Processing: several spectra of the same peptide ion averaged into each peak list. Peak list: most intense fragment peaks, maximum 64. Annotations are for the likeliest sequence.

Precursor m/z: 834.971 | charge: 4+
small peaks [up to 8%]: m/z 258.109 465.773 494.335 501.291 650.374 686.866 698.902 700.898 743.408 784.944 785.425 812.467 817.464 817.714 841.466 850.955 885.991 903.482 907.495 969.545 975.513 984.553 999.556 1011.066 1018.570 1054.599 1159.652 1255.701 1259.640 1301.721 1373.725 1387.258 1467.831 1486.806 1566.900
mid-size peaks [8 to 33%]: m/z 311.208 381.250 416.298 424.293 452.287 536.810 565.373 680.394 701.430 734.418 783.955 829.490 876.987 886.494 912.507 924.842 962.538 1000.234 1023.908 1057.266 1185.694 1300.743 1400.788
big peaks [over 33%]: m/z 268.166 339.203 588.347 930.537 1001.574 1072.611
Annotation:
416.298 → y3 +IKR
588.347 → y5 +GD
701.430 → y6 +I
829.490 → y7 +Q
930.537 → y8 +T
465.773 → y8++
1001.574 → y9 +A
501.291 → y9++
1072.611 → y10 +A
536.810 → y10++
1185.694 → y11 +I
650.374 → y12++ +N
1400.788 → y13 +T
700.898 → y13++
885.991 → y17++
1255.701 → y25++
886.494 → y26+++ +F
924.842 → y27+++ +D
962.538 → y28+++ +L
1000.234 → y29+++ +L
1023.908 → y30+++ +A
268.166 → b3 +APV
339.203 → b4 +A
452.287 → b5 +L
565.373 → b6 +L
680.394 → b7 +D
969.545 → b10 +FAA
698.902 → b14++
1467.831 → b15 +A
734.418 → b15++
1566.900 → b16 +V
783.955 → b16++
812.467 → b17++ +G
876.987 → b18++ +E
912.507 → b19++ +A
984.553 → y9-NH3
1054.599 → y10-H2O
1011.066 → b21-NH3++
1159.652 → b24-H2O++
311.208 → a4
424.293 → a5
258.109 → int. GEA
381.250 → int. PVAL
494.335 → int. PVALL
Interpretation: APVALLDFAASARLAVGEALTNIAATQIGDIKR [99%]
PTMs: none | Elemental formula: C148H250N42O45 | Monoisotopic mass: 3335.8565 Da | Explained intensity: 86% | Source protein: Phosphoribosylformylglycinamidine synthase (purL, P15254) | Protein positions: 701-733

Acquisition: This one is from Escherichia coli. Which fragmentation method? HCD.